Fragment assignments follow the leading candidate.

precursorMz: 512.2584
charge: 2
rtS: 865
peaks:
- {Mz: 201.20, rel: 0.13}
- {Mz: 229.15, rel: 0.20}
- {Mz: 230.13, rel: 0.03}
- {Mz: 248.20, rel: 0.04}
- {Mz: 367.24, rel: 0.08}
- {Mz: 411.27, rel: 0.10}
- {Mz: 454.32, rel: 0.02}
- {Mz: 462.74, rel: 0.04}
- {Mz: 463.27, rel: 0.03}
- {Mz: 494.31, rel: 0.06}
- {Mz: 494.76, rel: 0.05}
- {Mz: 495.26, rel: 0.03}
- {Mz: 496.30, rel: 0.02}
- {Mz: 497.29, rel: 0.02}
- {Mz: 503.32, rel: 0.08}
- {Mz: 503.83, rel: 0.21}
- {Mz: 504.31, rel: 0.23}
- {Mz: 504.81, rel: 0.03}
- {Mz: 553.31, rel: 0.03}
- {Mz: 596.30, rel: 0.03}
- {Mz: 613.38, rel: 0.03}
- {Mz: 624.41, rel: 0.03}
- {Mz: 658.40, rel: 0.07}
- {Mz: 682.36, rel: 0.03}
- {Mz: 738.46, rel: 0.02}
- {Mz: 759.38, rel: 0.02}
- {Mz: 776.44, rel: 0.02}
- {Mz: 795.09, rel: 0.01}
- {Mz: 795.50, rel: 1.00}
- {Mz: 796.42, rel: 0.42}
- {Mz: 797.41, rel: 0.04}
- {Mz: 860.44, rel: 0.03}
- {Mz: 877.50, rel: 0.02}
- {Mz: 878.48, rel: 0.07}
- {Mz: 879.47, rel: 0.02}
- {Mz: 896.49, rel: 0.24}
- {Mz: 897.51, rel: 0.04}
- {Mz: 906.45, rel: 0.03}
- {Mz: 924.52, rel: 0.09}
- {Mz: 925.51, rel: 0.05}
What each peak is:
y2	248.20
y3	411.27
y5	624.41
y6	738.46
y7	795.50
y8	924.52
y8(2+)	462.74
b2	229.15
b6	613.38
b7	776.44
b8	877.50
y8-H2O	906.45
b5-NH3	497.29
b6-NH3	596.30
b7-NH3	759.38
b8-NH3	860.44
a2	201.20
p-H2O(2+)	503.32
y7 iso1	796.42
y8 iso1	925.51
Call: VEGNNVYTK
Reliability: 99%
Molecular formula: C44H70N12O16; Monoisotopic mass: 1022.5033 Da; Intensity explained: 64%; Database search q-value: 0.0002; Protein: Pyruvate kinase (Blon_1745, B7GSZ0); Location: 140-148; Species: Bifidobacterium longum

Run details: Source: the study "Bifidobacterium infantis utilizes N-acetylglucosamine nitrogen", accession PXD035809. The study covers Bifidobacterium longum subsp. infantis and Bifidobacterium longum subsp. infantis ATCC 15697 = JCM 1222 = DSM 20088. Sample conditions: strain: ATCC 15697 (UMA 272); material: cells; medium: modified MRS with L-cysteine 0.03% only; time: mid-exponential phase. Digested with trypsin. These spectra were measured on Orbitrap Fusion. Expect fragment mass errors of up to 0.5 m/z.